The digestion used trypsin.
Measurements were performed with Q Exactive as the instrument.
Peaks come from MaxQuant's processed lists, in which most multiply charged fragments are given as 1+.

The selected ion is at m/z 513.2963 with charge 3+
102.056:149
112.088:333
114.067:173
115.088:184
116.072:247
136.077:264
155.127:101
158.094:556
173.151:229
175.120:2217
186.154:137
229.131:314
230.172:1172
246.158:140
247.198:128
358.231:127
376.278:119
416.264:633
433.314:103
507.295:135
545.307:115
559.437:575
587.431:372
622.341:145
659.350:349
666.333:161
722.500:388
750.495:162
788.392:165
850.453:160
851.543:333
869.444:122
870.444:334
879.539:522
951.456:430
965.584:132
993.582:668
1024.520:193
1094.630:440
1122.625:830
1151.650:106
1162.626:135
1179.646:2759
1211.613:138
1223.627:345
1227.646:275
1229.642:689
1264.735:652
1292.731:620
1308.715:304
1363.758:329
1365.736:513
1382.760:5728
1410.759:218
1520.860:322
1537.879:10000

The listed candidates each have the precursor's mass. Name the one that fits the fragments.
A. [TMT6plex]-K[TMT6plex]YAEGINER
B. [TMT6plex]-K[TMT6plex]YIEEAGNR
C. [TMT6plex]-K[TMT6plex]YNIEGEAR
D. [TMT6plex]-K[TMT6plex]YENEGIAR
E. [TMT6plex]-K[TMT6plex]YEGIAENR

Choice D ([TMT6plex]-K[TMT6plex]YENEGIAR). The number of matched b and y ions is 6 for A, 6 for B, 8 for C, 15 for D and 8 for E.

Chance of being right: 99%
Fragment ions: imm. E 102.056, imm. R-17 112.088, imm. Y 136.077, y1-17 158.094, y1 175.120, y2-17 229.131, tag ion 230.172, y2 246.158, y4 416.264, precursor-18^3+ 507.295, y5 545.307, a1 559.437, b1 587.431, y6 659.350, a2 722.500, b2 750.495, y7 788.392, a3 851.543, b3 879.539, y8 951.456, a4 965.584, b4 993.582, a5 1094.630, b5 1122.625, a6 1151.650, b6-17 1162.626, b6 1179.646, a7 1264.735, b7 1292.731, b8 1363.758, precursor 1537.879